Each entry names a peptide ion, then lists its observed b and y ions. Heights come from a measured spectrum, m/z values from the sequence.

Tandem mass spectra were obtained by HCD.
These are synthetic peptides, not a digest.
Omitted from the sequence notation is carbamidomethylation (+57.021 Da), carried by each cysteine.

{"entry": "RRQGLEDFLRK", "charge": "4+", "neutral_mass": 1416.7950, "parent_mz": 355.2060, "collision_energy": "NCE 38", "m_z": [147.1128, 157.1084, 208.6526, 221.1377, 249.6484, 282.1868, 303.2139, 306.1904, 313.2095, 370.7117, 416.2980, 428.2252, 441.2681, 498.2896, 501.7594, 563.3664, 611.3736, 678.3933, 740.4162, 807.4359], "RelativeIntensity": [10, 13, 4, 12, 68, 12, 43, 37, 9, 59, 79, 100, 1, 6, 2, 14, 2, 5, 1, 2], "ann": ["y1", "b2^2+", "y3^2+", "b3^2+", "b4^2+", "y4^2+", "y2", "b5^2+", "b2", "b6^2+", "y3", "b7^2+", "b3", "b4", "b8^2+", "y4", "b5", "y5", "b6", "y6"]}

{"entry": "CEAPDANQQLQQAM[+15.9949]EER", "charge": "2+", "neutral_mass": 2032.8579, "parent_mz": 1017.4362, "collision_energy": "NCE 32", "m_z": [175.1190, 290.0805, 304.1616, 361.1176, 433.2041, 573.1973, 580.2396, 644.2344, 651.2767, 758.2774, 779.3352, 837.3810, 872.8996, 886.3359, 907.3938, 1014.3945, 1020.4778, 1127.4786, 1148.5365, 1276.5950, 1390.6379, 1461.6750, 1576.7020, 1673.7548], "RelativeIntensity": [24, 88, 28, 100, 27, 10, 37, 19, 53, 10, 51, 75, 27, 4, 68, 4, 47, 8, 29, 19, 16, 5, 3, 6], "ann": ["y1", "b2", "y2", "b3", "y3", "b5", "y4", "b6", "y5", "b7", "y6", "y14^2+", "y15^2+", "b8", "y7", "b9", "y8", "b10", "y9", "y10", "y11", "y12", "y13", "y14"]}

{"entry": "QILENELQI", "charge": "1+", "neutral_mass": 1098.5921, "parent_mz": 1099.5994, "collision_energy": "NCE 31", "m_z": [242.1499, 260.1605, 355.2340, 484.2766, 727.3621], "RelativeIntensity": [100, 45, 42, 33, 62], "ann": ["b2", "y2", "b3", "b4", "b6"]}

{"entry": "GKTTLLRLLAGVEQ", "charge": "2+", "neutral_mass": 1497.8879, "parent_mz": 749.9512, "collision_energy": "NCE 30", "m_z": [147.0764, 186.1237, 276.1190, 287.1714, 375.1874, 388.2191, 432.2089, 442.2898, 498.8318, 501.3031, 503.2460, 534.3504, 556.3453, 562.8611, 612.3953, 614.3872, 616.3301, 676.9166, 729.4141, 770.4883, 883.5724, 885.5153, 996.6564, 998.5993, 1067.6935, 1111.6833, 1124.7150, 1212.7311, 1223.7834, 1313.7787, 1352.8260], "RelativeIntensity": [100, 48, 51, 12, 8, 5, 18, 2, 6, 9, 21, 11, 4, 34, 45, 6, 4, 48, 5, 14, 16, 20, 58, 36, 55, 16, 32, 29, 74, 41, 50], "ann": ["y1", "b2", "y2", "b3", "y3", "b4", "y4", "b8^2+", "b9^2+", "b5", "y5", "b10^2+", "y10^2+", "b11^2+", "b12^2+", "b6", "y6", "b13^2+", "y7", "b7", "b8", "y8", "b9", "y9", "b10", "y10", "b11", "y11", "b12", "y12", "b13"]}

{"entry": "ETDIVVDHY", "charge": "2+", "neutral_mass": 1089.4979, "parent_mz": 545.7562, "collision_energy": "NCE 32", "m_z": [182.0812, 231.0975, 319.1401, 346.1245, 434.1670, 459.2086, 533.2354, 632.3038, 745.3879, 860.4149, 961.4625], "RelativeIntensity": [100, 8, 58, 14, 44, 2, 61, 92, 16, 22, 4], "ann": ["y1", "b2", "y2", "b3", "y3", "b4", "y4", "y5", "y6", "y7", "y8"]}

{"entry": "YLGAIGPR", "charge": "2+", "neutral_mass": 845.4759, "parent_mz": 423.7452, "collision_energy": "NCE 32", "m_z": [175.1190, 272.1717, 277.1547, 329.1932, 334.1761, 405.2133, 442.2773, 513.3143, 570.3358, 683.4199], "RelativeIntensity": [31, 4, 7, 11, 5, 3, 9, 8, 100, 20], "ann": ["y1", "y2", "b2", "y3", "b3", "b4", "y4", "y5", "y6", "y7"]}

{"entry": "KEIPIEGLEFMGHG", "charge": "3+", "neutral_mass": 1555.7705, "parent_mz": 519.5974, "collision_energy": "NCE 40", "m_z": [201.0837, 213.0982, 258.1448, 270.1197, 274.6179, 355.7078, 371.2289, 401.1602, 468.2816, 548.2286, 581.3657, 677.2712, 710.4083, 767.4298, 790.3552, 847.3767, 880.5139, 976.4193, 1009.5565], "RelativeIntensity": [4, 100, 16, 93, 2, 5, 81, 55, 58, 49, 51, 32, 4, 41, 4, 10, 5, 3, 2], "ann": ["y4^2+", "y2", "b2", "y3", "y5^2+", "b6^2+", "b3", "y4", "b4", "y5", "b5", "y6", "b6", "b7", "y7", "y8", "b8", "y9", "b9"]}